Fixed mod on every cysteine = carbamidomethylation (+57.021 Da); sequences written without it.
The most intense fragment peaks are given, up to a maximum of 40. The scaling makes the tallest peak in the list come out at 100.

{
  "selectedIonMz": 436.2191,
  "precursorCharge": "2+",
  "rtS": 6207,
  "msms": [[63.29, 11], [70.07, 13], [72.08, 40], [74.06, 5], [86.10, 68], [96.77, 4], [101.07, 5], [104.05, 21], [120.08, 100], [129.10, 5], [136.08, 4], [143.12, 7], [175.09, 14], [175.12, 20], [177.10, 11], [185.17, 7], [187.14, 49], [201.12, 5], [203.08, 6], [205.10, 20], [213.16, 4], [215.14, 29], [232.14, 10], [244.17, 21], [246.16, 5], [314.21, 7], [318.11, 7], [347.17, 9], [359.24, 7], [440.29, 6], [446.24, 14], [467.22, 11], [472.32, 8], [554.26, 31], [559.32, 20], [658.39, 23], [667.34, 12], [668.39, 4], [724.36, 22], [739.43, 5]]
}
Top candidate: IGFSYER
Estimated confidence: good, 85%
Not ruled out: nothing close
Modified residues: none; Monoisotopic mass: 870.4236 Da; Mass error: +0.1 ppm; Bond coverage: 3 of 6; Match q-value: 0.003; Measured neutral mass: 870.424 Da
Marked peaks:
immonium F 120.08
immonium L/I 86.10
y4 554.26
y1 175.12
y3 467.22
a2 143.12
immonium Y 136.08

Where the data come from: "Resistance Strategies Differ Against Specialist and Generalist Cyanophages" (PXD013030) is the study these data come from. The digest was prepared with trypsin. Spectra were recorded on Q Exactive using HCD fragmentation.